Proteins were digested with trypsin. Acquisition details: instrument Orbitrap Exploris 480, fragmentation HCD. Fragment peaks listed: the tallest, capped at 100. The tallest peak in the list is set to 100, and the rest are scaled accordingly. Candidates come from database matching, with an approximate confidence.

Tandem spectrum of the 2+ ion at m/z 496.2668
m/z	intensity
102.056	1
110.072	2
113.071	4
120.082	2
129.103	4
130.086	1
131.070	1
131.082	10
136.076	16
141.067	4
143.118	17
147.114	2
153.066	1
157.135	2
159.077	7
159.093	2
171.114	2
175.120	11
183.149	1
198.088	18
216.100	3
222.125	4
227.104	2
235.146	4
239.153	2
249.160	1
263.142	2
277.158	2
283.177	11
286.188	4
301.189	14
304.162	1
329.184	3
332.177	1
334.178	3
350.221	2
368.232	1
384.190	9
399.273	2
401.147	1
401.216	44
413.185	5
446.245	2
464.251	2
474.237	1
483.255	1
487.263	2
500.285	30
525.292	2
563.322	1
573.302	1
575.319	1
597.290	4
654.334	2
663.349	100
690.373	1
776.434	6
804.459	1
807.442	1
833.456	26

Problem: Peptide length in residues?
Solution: The peptide has 9 residues.

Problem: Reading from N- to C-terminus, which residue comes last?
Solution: Arginine (R).

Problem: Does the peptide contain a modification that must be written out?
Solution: No reportable modification.

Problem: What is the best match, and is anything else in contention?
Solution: GTGIYVPER
P(correct): 99%
Also possible: nothing close

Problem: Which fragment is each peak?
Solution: imm E at 102.06 | a2 at 131.08 | imm Y at 136.08 | b2-H2O at 141.07 | GI-CO internal at 143.12 | b2 at 159.08 | GI internal at 171.11 | y1 at 175.12 | b3-H2O at 198.09 | b3 at 216.10 | PE internal at 227.10 | YV-CO internal at 235.15 | IY-CO internal at 249.16 | YV internal at 263.14 | IY internal at 277.16 | a4 at 301.19 | y2 at 304.16 | b4 at 329.18 | y5++ at 332.18 | GIY internal at 334.18 | y3-NH3 at 384.19 | y3 at 401.22 | b5-H2O at 474.24 | y4-NH3 at 483.26 | parent-H2O++ at 487.26 | y4 at 500.29 | b6-H2O at 573.30 | y5 at 663.35 | y6 at 776.43 | y7 at 833.46